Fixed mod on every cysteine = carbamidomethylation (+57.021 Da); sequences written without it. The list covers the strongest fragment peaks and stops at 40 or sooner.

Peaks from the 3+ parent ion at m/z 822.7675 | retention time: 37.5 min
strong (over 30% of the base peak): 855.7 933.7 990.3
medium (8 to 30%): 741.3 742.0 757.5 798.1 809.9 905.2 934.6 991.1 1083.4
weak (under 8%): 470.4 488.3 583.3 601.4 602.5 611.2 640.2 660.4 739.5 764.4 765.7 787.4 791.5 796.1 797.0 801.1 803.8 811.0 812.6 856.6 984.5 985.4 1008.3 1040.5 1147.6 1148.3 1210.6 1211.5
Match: TAESVLGVDLPDEQIAGFINHIK (confidence 0.90)
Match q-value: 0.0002 | Observed mass: 2465.281 Da | Stretches of unproven order: T1-A2, S4-V5, P11-K23
Labelled peaks: 488.3 [b5] | 583.3 [b6-H2O] | 601.4 [b6] | 602.5 [b6 13C] | 739.5 [b8-H2O] | 741.3 [y13 2+] | 757.5 [b8] | 798.1 [y14 2+] | 855.7 [y15 2+] | 905.2 [y16 2+] | 933.7 [y17 2+] | 985.4 [b10] | 990.3 [y18 2+] | 1083.4 [y20 2+] | 1147.6 [y21 2+]

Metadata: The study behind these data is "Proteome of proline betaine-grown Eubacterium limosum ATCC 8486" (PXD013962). Sample from Eubacterium limosum. Recorded for this sample: strain: ATCC 8486; material: cells; medium: defined medium with 50 mM proline betaine; treatment: growth substrate proline betaine. The protein sample was treated with trypsin for digestion. What were the spectra measured on? Orbitrap Fusion. The fragment scans are low resolution (about ±0.5 m/z).